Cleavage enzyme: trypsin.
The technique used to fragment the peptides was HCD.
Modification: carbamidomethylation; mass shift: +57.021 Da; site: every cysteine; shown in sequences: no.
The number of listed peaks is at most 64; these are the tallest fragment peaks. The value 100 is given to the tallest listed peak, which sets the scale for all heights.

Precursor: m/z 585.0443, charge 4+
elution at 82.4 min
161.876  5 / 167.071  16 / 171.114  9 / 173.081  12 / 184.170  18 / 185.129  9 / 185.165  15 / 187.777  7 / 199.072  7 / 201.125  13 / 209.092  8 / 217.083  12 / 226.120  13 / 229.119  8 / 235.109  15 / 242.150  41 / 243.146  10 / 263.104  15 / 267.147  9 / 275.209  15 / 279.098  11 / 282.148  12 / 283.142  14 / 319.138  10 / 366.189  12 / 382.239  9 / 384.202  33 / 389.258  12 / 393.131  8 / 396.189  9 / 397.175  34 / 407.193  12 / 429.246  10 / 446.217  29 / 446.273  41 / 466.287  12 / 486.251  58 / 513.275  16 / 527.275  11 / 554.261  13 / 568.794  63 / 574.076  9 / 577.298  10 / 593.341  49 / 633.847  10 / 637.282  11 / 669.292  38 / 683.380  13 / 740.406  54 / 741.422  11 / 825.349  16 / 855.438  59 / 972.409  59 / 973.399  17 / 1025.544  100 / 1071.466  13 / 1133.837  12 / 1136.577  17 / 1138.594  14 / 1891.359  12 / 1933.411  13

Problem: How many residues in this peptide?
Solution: 20 residues.

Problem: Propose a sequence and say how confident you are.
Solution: KYDFDSSEVLQGLDFFGNKK
P(correct): 0.99

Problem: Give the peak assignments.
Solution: {"275.209": "y2", "446.273": "y4", "593.341": "y5", "740.406": "y6", "855.438": "y7", "1025.544": "y9", "513.275": "y9²⁺", "577.298": "y10²⁺", "633.847": "y11²⁺", "683.380": "y12²⁺", "407.193": "b3", "554.261": "b4", "669.292": "b5", "1071.466": "b9", "429.246": "y4-NH3", "1136.577": "y10-NH3", "568.794": "y10-NH3²⁺", "825.349": "b7-H2O", "171.114": "int. GL", "199.072": "int. SE-H2O", "201.125": "int. EV-CO", "217.083": "int. SE", "229.119": "int. EV", "235.109": "int. DF-CO", "242.150": "int. LQ", "243.146": "int. NK", "263.104": "int. DF", "279.098": "int. YD", "319.138": "int. FGN"}

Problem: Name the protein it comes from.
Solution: Probable ATP-dependent RNA helicase DDX52 (DDX52, Q9Y2R4), residues 34 to 53.

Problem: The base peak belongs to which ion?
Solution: Ion: y9. m/z: 1025.544. Corresponds to the last 9 residues (GLDFFGNKK), charge 1+.